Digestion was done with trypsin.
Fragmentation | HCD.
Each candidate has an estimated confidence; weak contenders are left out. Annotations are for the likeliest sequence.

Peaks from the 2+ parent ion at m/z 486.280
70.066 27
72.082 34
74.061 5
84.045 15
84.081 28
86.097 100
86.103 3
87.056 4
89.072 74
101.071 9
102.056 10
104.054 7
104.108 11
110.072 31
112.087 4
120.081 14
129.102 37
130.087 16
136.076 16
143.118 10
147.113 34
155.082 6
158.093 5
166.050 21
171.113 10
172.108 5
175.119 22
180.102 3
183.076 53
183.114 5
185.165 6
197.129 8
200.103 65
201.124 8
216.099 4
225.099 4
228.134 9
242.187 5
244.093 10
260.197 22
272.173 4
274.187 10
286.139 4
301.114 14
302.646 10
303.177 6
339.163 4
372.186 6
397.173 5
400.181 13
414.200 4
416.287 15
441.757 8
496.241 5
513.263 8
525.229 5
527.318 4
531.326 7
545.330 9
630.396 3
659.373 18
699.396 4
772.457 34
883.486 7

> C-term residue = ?
K (lysine).

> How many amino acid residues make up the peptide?
9 residues.

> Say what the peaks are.
147.11 is y1 +K; 260.20 is y2 +I; 416.29 is y4 +GV; 545.33 is y5 +E; 659.37 is y6 +N; 772.46 is y7 +L; 200.10 is b2 +AQ; 129.10 is y1-H2O; 130.09 is y1-NH3; 242.19 is y2-H2O; 527.32 is y5-H2O; 883.49 is y8-NH3; 441.76 is y8-H2O²⁺; 183.08 is b2-NH3; 172.11 is a2; 216.10 is internal-NE-CO; 228.13 is internal-LN; 244.09 is internal-NE; 286.14 is internal-EGV; 301.11 is internal-NEG; 400.18 is internal-NEGV; 414.20 is internal-LNEG; 72.08 is immonium V; 84.05 is immonium E-H2O; 84.08 is immonium K-NH3; 86.10 is immonium L/I; 87.06 is immonium N; 101.07 is immonium Q; 102.06 is immonium E

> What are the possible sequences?
AQLNEGVIK, probability 99%

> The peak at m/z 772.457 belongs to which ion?
The peak at m/z 772.457 is the ion y7, which here means the last 7 residues (LNEGVIK), charge 1+.

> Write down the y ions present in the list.
y1, y2, y4, y5, y6 and y7.